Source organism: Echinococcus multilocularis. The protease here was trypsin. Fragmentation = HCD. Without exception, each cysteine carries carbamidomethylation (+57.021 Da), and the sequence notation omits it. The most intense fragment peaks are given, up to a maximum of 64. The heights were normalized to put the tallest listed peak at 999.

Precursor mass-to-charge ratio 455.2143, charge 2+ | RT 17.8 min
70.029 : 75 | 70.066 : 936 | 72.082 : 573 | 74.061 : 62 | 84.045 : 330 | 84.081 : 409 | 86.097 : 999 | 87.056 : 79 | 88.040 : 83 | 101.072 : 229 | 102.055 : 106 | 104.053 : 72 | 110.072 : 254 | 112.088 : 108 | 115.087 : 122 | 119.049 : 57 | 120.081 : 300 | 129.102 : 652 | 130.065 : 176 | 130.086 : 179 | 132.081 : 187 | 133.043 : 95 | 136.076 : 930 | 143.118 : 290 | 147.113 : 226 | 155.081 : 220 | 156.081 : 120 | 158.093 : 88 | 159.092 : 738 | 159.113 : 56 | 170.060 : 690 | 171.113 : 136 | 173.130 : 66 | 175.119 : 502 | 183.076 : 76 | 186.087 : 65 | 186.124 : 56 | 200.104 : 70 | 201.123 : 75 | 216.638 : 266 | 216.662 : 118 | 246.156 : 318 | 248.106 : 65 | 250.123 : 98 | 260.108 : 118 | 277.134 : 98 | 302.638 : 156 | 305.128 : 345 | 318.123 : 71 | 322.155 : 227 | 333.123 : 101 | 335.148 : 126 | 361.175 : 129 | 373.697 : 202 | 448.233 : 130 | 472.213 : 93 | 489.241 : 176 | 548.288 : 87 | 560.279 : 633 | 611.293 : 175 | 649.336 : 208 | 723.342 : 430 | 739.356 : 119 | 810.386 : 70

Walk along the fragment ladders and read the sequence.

For the precursor at m/z 455.2143 in charge state 2+, the neutral mass is 908.414 Da.

y ladder, read from the C-terminal end, beginning with water plus a proton (19.018):
y1 175.119: +156.101 = R
y2 246.156: +71.037 = A
y4 489.241: +243.085 = tentatively D + Q, or E + N, or G + W, order unknown
y5 560.279: +71.038 = A
y6 723.342: +163.063 = Y
Step from the final y ion to the whole peptide (MH+): 186.08 = W

From these steps alone: WYA[gap 243.085]AR.

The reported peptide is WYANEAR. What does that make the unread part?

243.085 = NE (calculated 243.086)
Whole peptide: calculated 908.414 Da, measured 908.414.

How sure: very strong, 99%
Peak labels:
84.045	E-H2O immonium
87.056	N immonium
102.055	E immonium
112.088	R-NH3 immonium
136.076	Y immonium
158.093	y_1-NH3
159.092	W immonium
175.119	y_1
246.156	y_2
322.155	a_2
472.213	y_4-NH3
489.241	y_4
560.279	y_5
723.342	y_6